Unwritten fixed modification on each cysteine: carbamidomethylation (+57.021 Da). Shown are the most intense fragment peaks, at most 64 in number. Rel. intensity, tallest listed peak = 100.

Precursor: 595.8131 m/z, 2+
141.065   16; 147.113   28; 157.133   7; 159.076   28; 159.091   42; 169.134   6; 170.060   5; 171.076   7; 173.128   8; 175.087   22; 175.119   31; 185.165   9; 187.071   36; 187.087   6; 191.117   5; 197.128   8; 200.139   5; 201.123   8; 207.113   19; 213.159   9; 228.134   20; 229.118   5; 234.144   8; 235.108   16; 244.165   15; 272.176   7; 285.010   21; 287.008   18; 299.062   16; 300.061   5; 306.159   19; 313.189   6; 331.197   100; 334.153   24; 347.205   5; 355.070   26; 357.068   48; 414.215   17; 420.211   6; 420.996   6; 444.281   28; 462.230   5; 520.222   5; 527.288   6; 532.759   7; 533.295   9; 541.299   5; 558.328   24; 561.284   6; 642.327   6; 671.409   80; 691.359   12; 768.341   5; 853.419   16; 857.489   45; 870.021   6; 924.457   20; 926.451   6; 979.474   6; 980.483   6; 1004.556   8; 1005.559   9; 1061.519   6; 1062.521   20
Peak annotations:
147.113  y1
159.076  a2
159.091  immonium W
187.071  b2
200.139  int IN-CO
228.134  int IN
234.144  y2
306.159  int FW-CO
313.189  y3-H2O
331.197  y3
334.153  int FW
414.215  int WIN
444.281  y4
520.222  b4
541.299  y5-NH3
558.328  y5
561.284  int FWIN
671.409  y6
857.489  y7
1004.556  y8
1005.559  y8 iso1
Ranked matches:
#1 GEFWINLPSK (99%)
Chemical formula: C57H83N13O15 | Monoisotopic mass: 1189.6132 Da | Mass error: -1.3 ppm | Source protein: Extradiol dioxygenase (B9G79_01230, A0A1Z3N477) | Protein's organism: Bdellovibrio bacteriovorus | Order not fixed by the main ion series: G1-E2

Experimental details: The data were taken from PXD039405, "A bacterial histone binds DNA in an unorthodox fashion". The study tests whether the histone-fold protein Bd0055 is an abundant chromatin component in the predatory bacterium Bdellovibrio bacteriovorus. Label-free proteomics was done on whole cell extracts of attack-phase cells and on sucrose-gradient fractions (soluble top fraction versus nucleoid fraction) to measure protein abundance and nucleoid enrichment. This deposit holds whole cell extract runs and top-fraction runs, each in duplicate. Experimental condition: organism: Bdellovibrio bacteriovorus; material: cells; extract: whole cell extract; method: Q Exactive, HCD, 120 min gradient. Protease used: trypsin. Which fragmentation method? HCD.